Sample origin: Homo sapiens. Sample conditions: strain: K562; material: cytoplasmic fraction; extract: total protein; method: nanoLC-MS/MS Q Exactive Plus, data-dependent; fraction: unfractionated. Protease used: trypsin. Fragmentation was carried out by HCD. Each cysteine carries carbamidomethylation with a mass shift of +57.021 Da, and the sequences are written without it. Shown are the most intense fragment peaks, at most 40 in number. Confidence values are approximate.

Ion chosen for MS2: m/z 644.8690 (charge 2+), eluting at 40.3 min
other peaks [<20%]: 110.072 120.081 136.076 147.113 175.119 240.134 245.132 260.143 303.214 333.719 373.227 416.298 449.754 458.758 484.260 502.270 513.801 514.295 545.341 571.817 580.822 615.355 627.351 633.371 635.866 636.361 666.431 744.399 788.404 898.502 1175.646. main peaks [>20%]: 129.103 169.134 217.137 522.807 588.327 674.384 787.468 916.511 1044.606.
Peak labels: 147.113 = y1, 303.214 = y2, 416.298 = y3, 545.341 = y4, 674.384 = y5, 787.468 = y6, 916.511 = y7, 458.758 = y7++, 1044.606 = y8, 522.807 = y8++, 1175.646 = y9, 588.327 = y9++, 245.132 = b2, 373.227 = b3, 502.270 = b4, 615.355 = b5, 744.399 = b6, 571.817 = b9++, 129.103 = y1-H2O, 898.502 = y7-H2O, 449.754 = y7-H2O++, 513.801 = y8-H2O++, 514.295 = y8-NH3++, 484.260 = b4-H2O, 217.137 = a2, 635.866 = p-H2O++, 636.361 = p-NH3++, 260.143 = int(MK)
Best match: LMKELEEIRK
Estimated confidence: confident
Chemical formula: C56H101N15O17S; Theoretical neutral mass: 1287.7221 Da; Mass error: +1.1 ppm; Intensity explained: 88%; Bonds covered: 9 of 9; Residues whose order the peaks leave open: none